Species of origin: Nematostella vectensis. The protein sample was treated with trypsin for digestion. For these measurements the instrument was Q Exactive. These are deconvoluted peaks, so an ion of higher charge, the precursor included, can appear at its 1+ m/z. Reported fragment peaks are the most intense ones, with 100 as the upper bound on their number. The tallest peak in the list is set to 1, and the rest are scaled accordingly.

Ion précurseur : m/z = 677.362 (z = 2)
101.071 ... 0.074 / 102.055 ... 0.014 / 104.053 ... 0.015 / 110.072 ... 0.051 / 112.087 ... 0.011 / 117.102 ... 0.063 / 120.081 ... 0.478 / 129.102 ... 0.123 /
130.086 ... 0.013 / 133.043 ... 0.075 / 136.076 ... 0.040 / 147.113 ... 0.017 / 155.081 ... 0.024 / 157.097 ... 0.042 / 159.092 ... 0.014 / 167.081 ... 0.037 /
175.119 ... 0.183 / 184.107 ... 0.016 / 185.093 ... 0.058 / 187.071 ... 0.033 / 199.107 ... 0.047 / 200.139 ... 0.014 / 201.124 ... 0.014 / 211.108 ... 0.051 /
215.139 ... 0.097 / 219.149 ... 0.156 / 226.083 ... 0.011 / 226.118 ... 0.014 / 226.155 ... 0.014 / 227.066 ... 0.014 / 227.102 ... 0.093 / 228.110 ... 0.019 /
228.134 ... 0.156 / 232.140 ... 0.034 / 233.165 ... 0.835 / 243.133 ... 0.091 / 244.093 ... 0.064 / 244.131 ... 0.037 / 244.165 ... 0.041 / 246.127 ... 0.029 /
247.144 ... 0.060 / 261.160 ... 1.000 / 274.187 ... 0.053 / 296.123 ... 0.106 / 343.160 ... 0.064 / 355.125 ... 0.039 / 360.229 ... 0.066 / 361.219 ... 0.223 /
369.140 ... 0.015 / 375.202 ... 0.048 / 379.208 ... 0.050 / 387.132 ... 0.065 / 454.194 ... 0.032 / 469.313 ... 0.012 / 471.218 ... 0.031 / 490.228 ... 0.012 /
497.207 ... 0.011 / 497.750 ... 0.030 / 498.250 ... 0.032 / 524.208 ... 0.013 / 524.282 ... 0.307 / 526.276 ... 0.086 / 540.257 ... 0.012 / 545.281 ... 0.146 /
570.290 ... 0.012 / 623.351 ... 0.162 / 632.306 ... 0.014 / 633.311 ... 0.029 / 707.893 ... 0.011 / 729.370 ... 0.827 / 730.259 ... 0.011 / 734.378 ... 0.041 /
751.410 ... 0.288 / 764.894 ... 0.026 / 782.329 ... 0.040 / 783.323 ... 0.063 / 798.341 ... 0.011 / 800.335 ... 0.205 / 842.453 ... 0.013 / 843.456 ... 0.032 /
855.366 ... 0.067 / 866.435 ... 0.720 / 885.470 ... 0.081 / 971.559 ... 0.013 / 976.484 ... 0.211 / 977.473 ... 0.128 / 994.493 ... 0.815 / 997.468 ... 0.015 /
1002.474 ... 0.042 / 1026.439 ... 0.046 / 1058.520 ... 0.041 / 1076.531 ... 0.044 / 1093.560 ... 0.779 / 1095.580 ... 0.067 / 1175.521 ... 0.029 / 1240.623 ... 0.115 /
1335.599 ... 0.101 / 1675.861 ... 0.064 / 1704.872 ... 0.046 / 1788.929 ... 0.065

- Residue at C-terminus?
  That is arginine (R).

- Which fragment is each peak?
  y1 +R	175.119
y2 +V	274.187
y3 +S	361.219
y4 +Y	524.282
y5 +V	623.351
y6 +Q	751.410
y7 +D	866.435
y8 +Q	994.493
y8(2+)	497.750
y9 +V	1093.560
y10 +F	1240.623
b2 +IF	261.160
b3 +V	360.229
y6-NH3	734.378
y8-NH3	977.473
y9-NH3	1076.531
b8-NH3	976.484
a2	233.165
int. VQ-CO	200.139
int. FV-CO	219.149
int. VQ	228.134
int. QD	244.093
int. FV	247.144
int. VQD	343.160
int. FVQ	375.202
int. VQDQ	471.218
int. FVQD	490.228
immonium Q	101.071
immonium R-NH3	112.087
immonium F	120.081
immonium Y	136.076
y8(2+)+i	498.250

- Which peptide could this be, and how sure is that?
  IFVQDQVYSVR 99%

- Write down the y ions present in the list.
  y1, y2, y3, y4, y5, y6, y7, y8, y9 and y10.

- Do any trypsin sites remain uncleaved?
  None present.

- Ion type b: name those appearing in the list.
  b2 and b3.

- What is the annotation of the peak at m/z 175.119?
  m/z 175.119 is identified as y1, representing the last residue (R), charge 1+.